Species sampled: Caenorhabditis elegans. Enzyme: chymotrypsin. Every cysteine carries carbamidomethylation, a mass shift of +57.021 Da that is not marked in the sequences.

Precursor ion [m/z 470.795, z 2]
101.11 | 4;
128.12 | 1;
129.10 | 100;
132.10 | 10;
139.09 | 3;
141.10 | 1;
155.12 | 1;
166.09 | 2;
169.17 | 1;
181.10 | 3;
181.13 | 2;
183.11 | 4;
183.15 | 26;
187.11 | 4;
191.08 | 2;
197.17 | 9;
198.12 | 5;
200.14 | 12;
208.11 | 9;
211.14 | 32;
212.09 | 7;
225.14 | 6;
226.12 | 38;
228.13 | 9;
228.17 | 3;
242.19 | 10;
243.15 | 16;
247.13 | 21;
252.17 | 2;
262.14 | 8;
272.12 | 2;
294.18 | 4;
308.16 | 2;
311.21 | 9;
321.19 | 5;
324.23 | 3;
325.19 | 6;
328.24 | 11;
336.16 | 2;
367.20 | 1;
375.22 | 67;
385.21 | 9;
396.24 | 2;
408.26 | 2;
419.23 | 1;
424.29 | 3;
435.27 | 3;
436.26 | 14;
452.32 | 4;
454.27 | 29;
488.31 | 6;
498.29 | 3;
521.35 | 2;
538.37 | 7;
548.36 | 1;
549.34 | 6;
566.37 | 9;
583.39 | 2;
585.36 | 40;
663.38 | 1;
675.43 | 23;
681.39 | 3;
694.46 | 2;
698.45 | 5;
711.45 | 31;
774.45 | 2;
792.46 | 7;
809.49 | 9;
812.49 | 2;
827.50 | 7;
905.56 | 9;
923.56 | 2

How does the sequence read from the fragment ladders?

Since the precursor at m/z 470.795 has charge 2+, its neutral mass is 939.575 Da.

y ions read from the C-terminal end; the starting point is water plus a proton (19.018):
y1 132.10: +113.08 = L/I
y2 247.13: +115.03 = D
y3 375.22: +128.09 = K
y4 488.31: +113.09 = L/I
y5 585.36: +97.05 = P
y6 698.45: +113.09 = L/I
y7 812.49: +114.04 = N
From the last y ion to the intact peptide (MH+): 128.09 = K

We read the b series from the N-terminus, starting from a proton (1.007):
b2 243.15: +242.14 = a gap that fits E + L/I, or K + N (order open)
b? 566.37: +323.22 = a gap that this step does not resolve
b? 694.46: +128.09 = K
b? 809.49: +115.03 = D
Mass difference, last b ion to MH+ minus H2O: 113.08 = L/I

The peptide comes out as KNIPIKDL, calculated mass 939.575 Da. The mass differences alone cannot distinguish L from I.

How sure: 0.99
Fragment ions: y1 132.10 | y2 247.13 | y3 375.22 | y4 488.31 | y5 585.36 | y6 698.45 | y7 812.49 | b2 243.15 | b5 566.37 | b6 694.46 | b7 809.49 | b2-H2O 225.14 | b2-NH3 226.12 | b4-H2O 435.27 | b4-NH3 436.26 | b5-H2O 548.36 | b5-NH3 549.34 | b7-NH3 792.46 | b7-H2O^2 396.24 | a1 101.11 | a3 328.24 | a5 538.37 | internal-IPI 324.23 | internal-NIP 325.19 | internal-IPIK 452.32 | internal-PIKD 454.27